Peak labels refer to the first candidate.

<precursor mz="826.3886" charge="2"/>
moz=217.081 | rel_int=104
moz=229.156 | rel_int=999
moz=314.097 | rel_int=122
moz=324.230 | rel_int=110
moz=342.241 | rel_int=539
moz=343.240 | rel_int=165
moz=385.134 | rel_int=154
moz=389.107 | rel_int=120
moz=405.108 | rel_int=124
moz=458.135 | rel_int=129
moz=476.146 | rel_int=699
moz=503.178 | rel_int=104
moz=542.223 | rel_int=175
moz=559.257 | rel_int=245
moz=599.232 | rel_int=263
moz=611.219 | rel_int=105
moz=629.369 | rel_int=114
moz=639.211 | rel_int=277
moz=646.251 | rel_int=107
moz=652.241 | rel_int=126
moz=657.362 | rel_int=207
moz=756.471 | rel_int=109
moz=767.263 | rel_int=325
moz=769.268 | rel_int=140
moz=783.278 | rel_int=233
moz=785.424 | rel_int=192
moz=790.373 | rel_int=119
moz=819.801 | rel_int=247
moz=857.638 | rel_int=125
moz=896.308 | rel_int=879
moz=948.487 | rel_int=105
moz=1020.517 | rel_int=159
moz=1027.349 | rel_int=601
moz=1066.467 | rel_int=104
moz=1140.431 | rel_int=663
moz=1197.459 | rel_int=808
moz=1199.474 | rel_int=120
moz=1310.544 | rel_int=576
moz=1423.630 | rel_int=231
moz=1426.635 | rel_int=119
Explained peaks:
m/z 229.16: y2
m/z 342.24: y3
m/z 756.47: y7
m/z 405.11: b3
m/z 476.15: b4
m/z 639.21: b5
m/z 767.26: b6
m/z 896.31: b7
m/z 1027.35: b8
m/z 1140.43: b9
m/z 1197.46: b10
m/z 1310.54: b11
m/z 1423.63: b12
m/z 324.23: y3-H2O
m/z 458.14: b4-H2O
m/z 217.08: a2
m/z 611.22: a5
Best match: DEC[Carbamidomethyl]AYQEMLGLLPL, probability 99%
Modifications: carbamidomethylation on C3; Molecular formula: C72H114N16O24S2; Precursor error: -0.4 ppm; Matched intensity: 67%; Backbone bonds with an ion: 10 of 13; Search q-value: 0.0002; Order not fixed by the main ion series: D1-C3, P13-L14

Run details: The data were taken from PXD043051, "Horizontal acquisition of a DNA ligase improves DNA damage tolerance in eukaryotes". Sample source (organism): Adineta vaga. Experimental condition: material: whole animal soluble protein extract. Cleavage enzyme: trypsin. Analysis was carried out on timsTOF Pro.